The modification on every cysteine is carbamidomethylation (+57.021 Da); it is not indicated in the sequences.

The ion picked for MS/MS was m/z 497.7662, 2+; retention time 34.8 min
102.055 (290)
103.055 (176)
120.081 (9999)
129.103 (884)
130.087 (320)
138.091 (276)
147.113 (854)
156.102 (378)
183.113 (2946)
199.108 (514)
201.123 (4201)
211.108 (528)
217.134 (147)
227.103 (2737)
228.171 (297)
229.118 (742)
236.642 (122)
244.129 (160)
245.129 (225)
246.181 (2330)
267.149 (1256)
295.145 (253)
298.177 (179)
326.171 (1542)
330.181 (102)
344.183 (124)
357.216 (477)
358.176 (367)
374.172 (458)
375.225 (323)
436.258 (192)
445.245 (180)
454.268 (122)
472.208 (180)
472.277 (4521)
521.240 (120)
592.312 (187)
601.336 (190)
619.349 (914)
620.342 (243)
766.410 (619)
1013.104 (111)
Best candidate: EVFFPEVK
Estimated confidence: 99%
PTMs: none
Chemical formula: C49H71N9O13
Protein: Fibrinogen alpha chain isoform X1 (fga, A0A1S3SBW9)
Measured neutral mass: 993.518 Da
Stretches of unproven order: E1-V2
Labelled peaks:
mz,ion
102.055,a1
120.081,imm(F)
129.103,y1-18
130.087,y1-17
147.113,y1
199.108,int. PE-28
201.123,a2
211.108,b2-18
217.134,int. FP-28
227.103,int. PE
228.171,y2-18
229.118,b2
236.642,y4(2+)
245.129,int. FP
246.181,y2
267.149,int. FF-28
295.145,int. FF
326.171,int. PEV
357.216,y3-18
358.176,b3-18
374.172,int. FPE
375.225,y3
454.268,y4-18
472.277,y4
521.240,int. FFPE
601.336,y5-18
619.349,y5
766.410,y6

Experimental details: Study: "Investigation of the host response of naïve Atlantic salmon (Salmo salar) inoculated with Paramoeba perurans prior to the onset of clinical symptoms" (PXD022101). The sample is from Salmo salar. Sample conditions: material: blood serum. Digestion enzyme: trypsin. Spectra were recorded on Q Exactive using HCD fragmentation.